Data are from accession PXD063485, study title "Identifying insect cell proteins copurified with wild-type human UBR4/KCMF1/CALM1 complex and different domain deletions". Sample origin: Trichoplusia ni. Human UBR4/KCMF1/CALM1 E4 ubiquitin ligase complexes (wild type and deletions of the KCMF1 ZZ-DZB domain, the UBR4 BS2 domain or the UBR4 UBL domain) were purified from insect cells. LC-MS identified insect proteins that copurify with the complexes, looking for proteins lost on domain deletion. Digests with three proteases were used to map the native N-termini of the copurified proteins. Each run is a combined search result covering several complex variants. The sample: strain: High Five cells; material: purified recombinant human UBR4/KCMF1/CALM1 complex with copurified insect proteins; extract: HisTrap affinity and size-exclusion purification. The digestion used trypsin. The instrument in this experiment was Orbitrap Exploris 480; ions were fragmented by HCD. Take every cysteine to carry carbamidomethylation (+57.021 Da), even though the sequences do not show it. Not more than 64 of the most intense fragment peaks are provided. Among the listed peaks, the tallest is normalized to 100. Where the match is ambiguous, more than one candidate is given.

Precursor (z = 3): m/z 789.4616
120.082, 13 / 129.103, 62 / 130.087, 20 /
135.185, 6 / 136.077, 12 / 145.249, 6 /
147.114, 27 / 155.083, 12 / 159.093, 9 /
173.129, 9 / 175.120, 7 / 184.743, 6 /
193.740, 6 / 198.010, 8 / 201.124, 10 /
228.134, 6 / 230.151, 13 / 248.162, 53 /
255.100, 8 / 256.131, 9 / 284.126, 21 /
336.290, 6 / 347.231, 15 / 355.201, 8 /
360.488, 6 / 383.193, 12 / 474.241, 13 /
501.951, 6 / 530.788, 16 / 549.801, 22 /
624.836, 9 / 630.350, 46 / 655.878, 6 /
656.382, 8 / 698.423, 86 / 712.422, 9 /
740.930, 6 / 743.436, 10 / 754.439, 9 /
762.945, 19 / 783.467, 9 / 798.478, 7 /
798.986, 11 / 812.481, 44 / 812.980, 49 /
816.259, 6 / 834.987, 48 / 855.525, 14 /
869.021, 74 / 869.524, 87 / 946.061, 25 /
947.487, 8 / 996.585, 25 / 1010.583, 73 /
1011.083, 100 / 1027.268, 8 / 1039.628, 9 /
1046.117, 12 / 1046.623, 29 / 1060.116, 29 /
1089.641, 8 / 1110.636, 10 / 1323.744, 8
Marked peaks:
129.103: y1-H2O
130.087: y1-NH3
147.114: y1
155.083: int(PG)
173.129: int(TV-CO)
201.124: int(TV)
230.151: y2-H2O
248.162: y2
284.126: int(PGE)
347.231: y3
383.193: int(PGEV)
549.801: b9^2
630.350: y6
655.878: b11^2
656.382: b11^2 M+1
698.423: b6
712.422: b12^2
743.436: y7
754.439: b13-NH3^2
762.945: b13^2
783.467: precursor-H2O^3
812.481: b14^2
812.980: b14^2 M+1
834.987: y15^2
869.021: b15^2
869.524: b15^2 M+1
946.061: b17^2
1010.583: b18^2
1011.083: b18^2 M+1
1060.116: b19^2
1110.636: b20^2
Best match: VIRTLDERDIVITVLPGEVTK
P(correct): 99%
Share of listed intensity explained: 77%; Backbone bonds with an ion: 11 of 20; Protein match: DnaJ homolog subfamily A member 1 (LOC113500490, A0A7E5W8U8); Species: Trichoplusia ni; Observed mass: 2365.363 Da; Order not shown by the fragments: V1-D6, E7-D9, I10-V11, P16-G17